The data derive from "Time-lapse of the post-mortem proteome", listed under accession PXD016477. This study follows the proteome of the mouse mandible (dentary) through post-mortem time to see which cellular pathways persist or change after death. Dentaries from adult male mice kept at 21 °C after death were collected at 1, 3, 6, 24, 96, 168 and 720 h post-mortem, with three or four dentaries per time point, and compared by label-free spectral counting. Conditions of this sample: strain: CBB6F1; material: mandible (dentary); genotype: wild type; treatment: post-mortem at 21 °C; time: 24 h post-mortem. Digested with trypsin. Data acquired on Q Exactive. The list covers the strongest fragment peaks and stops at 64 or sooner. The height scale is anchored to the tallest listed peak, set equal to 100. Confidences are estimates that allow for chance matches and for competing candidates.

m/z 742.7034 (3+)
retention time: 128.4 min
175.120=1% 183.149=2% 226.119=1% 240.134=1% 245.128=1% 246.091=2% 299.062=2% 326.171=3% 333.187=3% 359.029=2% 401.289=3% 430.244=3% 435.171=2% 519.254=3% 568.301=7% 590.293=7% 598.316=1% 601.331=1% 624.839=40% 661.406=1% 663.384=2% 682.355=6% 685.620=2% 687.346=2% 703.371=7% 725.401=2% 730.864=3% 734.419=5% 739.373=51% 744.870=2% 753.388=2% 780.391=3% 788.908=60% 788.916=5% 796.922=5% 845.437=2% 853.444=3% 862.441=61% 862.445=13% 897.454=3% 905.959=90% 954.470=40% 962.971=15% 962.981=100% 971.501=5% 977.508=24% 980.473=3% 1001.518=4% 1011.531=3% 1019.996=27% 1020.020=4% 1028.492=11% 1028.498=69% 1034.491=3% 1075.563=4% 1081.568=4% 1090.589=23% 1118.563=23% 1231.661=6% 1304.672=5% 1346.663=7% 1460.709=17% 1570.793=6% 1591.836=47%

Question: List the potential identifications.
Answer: GIMNSFVNDIFERIAGEASR [near certain]

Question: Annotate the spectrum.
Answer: y1 at 175.12, y2-NH3 at 245.13, int(MN) at 246.09, y3 at 333.19, y8²⁺ at 430.24, y5 at 519.25, y10²⁺ at 568.30, y6 at 590.29, y11²⁺ at 624.84, y12²⁺ at 682.36, y7 at 703.37, y13-NH3²⁺ at 730.86, y13²⁺ at 739.37, y14-NH3²⁺ at 780.39, y14²⁺ at 788.91, b15-H2O²⁺ at 845.44, y15-H2O²⁺ at 853.44, y15²⁺ at 862.44, y16-NH3²⁺ at 897.45, y16²⁺ at 905.96, y17-NH3²⁺ at 954.47, y17²⁺ at 962.98, y9-NH3 at 971.50, y18-NH3²⁺ at 1020.00, y18²⁺ at 1028.50, y10-NH3 at 1118.56, y11-NH3 at 1231.66, y12-NH3 at 1346.66, y13-NH3 at 1460.71